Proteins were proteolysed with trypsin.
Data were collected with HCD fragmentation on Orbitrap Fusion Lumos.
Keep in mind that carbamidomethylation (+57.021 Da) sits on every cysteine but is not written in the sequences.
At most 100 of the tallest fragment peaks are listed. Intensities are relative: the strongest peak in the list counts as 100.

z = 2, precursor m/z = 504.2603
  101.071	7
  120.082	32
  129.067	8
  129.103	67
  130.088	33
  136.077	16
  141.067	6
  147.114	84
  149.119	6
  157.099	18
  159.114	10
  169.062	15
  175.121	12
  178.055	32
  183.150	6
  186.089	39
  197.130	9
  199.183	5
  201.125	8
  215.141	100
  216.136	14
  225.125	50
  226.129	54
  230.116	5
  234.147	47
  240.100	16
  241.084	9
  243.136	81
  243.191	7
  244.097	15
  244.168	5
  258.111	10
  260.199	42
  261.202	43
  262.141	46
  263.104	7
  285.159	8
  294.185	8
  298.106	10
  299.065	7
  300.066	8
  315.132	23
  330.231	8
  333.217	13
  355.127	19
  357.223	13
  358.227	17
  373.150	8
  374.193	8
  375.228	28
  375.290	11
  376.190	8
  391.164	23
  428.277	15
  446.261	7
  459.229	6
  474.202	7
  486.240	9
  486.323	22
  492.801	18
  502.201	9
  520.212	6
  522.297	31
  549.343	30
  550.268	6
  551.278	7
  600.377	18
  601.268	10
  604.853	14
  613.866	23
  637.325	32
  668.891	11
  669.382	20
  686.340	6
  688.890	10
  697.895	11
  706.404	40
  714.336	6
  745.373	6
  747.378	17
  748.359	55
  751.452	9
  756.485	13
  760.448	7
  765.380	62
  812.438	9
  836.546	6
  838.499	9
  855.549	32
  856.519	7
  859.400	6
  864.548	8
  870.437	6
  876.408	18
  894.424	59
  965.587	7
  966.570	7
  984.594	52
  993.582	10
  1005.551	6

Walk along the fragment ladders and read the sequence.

The precursor m/z of 504.2603 at charge 2+ translates to a neutral mass of 1006.506 Da.

y ions read from the C-terminal end; the starting point is water plus a proton (19.018):
y1 147.114: +128.096 = K
y2 262.141: +115.027 = D
y3 375.228: +113.087 = L/I
y4 522.297: +147.069 = F
y5 637.325: +115.028 = D
y6 765.380: +128.055 = Q
y7 894.424: +129.044 = E
From the end of the y ladder to the whole peptide (MH+): 113.09 = L/I

The spectrum matches LEQDFIDK, whose calculated mass is 1006.497 Da. The steps do not tell L from I, so the letters chosen there are not shown by the ladders.

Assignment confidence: 99%
Fragment ions:
101.071 → imm Q
120.082 → imm F
129.103 → y1-H2O
130.088 → y1-NH3
147.114 → y1
215.141 → a2
225.125 → b2-H2O
243.136 → b2
262.141 → y2
374.193 → y6-H2O^2+
375.228 → y3
376.190 → DFI internal
391.164 → QDF internal
520.212 → EQDF internal
522.297 → y4
637.325 → y5
747.378 → y6-H2O
748.359 → y6-NH3
765.380 → y6
894.424 → y7
Looks chimeric with: VGQEIEVRPGIVSK/3 at m/z 504.30, with b2 157.099, y2 234.147, b3 285.159, y3 333.217, y6 600.377, y7 756.485, y8 855.549, y9 984.594